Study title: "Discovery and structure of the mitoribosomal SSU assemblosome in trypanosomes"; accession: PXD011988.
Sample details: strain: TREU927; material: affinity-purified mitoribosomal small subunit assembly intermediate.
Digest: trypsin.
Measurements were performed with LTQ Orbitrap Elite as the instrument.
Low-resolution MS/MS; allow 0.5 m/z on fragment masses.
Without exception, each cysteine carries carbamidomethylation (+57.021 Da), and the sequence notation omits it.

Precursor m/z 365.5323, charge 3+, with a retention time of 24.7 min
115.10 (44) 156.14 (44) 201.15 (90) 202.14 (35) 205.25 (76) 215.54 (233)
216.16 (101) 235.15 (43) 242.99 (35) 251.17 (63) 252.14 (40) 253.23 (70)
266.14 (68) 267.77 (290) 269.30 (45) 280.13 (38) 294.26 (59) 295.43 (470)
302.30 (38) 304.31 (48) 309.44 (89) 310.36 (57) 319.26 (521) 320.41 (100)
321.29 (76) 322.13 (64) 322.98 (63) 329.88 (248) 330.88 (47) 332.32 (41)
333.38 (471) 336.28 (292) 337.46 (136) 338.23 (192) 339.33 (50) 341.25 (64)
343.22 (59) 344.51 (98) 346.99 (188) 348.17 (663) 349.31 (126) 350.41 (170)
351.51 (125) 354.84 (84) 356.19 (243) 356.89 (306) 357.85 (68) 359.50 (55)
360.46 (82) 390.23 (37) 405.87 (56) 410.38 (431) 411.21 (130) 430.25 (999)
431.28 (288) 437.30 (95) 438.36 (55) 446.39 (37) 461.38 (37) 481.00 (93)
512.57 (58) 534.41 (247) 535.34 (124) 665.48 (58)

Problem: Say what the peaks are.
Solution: {"y3": 430.25, "y5++": 329.88, "b3": 338.23, "b4": 437.30, "b5": 534.41, "b5++": 267.77, "b6": 665.48, "y2 or b6++": 333.38, "y3 iso1": 431.28}

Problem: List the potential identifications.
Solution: SHIVPMPWK
Confidence: highly likely, 90%